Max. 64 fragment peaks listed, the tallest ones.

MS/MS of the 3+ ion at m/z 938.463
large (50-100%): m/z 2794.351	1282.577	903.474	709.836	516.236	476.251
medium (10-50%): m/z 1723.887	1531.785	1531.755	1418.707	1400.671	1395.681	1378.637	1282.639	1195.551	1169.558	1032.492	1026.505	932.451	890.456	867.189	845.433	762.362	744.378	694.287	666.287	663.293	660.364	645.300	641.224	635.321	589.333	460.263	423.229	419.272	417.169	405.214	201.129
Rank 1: EATDVFVQGSGDVLISYENEAIATER
Est. probability: 0.90
Mods: none; Elemental formula: C121H189N31O46; Calculated monoisotopic mass: 2812.3403 Da; Explained intensity: 58%; Residues the ladder does not order: E1-D4, Q8-S10, G11-L14, E18-E20, T24-R26
Explained peaks:
mz,ion
405.214,y3
476.251,y4
589.333,y5
660.364,y6
1032.492,y9
1195.551,y10
1282.577,y11
1395.681,y12
890.456,y16++
1026.505,y19++
417.169,b4
516.236,b5
663.293,b6
762.362,b7
1418.707,b14
1531.755,b15
1378.637,y12-NH3
645.300,b6-H2O
1400.671,b14-H2O
932.451,p-H2O+++

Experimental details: The digest was prepared with trypsin. The data come from TripleTOF 5600.